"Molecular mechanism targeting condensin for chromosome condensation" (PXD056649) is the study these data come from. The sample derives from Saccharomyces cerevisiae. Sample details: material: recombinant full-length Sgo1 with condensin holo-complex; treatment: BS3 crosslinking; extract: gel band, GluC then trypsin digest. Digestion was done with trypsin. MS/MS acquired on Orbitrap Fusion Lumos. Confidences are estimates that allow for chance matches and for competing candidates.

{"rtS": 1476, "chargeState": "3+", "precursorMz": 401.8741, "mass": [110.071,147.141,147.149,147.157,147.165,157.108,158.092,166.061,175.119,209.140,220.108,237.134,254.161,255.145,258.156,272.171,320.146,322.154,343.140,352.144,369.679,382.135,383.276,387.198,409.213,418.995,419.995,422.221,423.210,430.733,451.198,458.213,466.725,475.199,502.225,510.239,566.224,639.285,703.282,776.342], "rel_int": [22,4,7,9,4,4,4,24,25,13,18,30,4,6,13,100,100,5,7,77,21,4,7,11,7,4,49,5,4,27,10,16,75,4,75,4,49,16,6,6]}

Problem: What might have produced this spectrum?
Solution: RHETHRDPR
Estimated probability: 99%
Alternative assignments: none

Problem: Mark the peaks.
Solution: 110.071 imm. H, 157.108 y1-H2O, 158.092 y1-NH3, 175.119 y1, 254.161 y2-H2O, 255.145 y2-NH3, 272.171 y2, 322.154 b5-H2O++, 387.198 y3, 409.213 b6++, 423.210 b3, 458.213 b7-NH3++, 466.725 b7++, 510.239 internal-THRD

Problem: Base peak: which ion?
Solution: The peak at m/z 272.171 comes from y2, that is, the last 2 residues (PR), charge 1+.

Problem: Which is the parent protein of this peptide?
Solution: Glutamate synthase [NADH] (GLT1, Q12680), residues 1650 to 1658.

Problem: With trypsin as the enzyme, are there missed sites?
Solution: Yes, 2; the enzyme did not cut after R1 and R6.

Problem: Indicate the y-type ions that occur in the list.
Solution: y1, y2 and y3.